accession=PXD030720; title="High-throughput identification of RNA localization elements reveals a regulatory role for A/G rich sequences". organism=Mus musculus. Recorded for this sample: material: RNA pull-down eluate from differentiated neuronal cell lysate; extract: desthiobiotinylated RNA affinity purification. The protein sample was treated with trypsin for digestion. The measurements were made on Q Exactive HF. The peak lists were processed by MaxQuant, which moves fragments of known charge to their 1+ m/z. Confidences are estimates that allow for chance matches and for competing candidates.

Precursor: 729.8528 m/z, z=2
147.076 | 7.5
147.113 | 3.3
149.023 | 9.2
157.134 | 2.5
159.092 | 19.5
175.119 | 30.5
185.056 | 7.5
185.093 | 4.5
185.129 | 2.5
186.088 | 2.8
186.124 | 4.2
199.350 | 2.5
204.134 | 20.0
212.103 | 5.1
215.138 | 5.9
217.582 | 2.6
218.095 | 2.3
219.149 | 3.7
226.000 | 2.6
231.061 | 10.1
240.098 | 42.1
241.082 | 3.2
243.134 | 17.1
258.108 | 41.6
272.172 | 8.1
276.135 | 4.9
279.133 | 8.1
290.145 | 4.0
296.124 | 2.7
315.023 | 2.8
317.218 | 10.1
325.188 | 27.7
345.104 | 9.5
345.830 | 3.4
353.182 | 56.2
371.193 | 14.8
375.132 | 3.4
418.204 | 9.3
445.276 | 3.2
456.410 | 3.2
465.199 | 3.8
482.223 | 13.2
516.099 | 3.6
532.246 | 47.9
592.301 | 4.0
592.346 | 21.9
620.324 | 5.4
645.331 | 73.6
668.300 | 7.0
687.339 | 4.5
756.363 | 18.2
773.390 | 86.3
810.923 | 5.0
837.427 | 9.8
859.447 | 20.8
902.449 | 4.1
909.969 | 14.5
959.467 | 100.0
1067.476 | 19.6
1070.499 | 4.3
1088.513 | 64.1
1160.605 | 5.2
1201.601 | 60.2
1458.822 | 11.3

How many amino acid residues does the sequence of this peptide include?
Its length is 11 residues.

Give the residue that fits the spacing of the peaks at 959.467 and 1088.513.
The distance between the peaks is 129.046, which fits the residue mass of glutamate (E), 129.043.

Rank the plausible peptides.
EQLEWQLNQDR 99%

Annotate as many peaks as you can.
imm W = 159.092 | y_1 = 175.119 | internal-LE-CO = 215.138 | b_2-H2O = 240.098 | b_2-NH3 = 241.082 | internal-LE = 243.134 | b_2 = 258.108 | y_2 = 290.145 | b_3-H2O = 353.182 | b_3 = 371.193 | y_3 = 418.204 | b_4-H2O = 482.223 | y_4 = 532.246 | y_9-H2O++ = 592.301 | y_5 = 645.331 | b_5-H2O = 668.300 | y_6-NH3 = 756.363 | y_6 = 773.390 | y_7 = 959.467 | y_8-H2O = 1070.499 | y_8 = 1088.513 | y_9 = 1201.601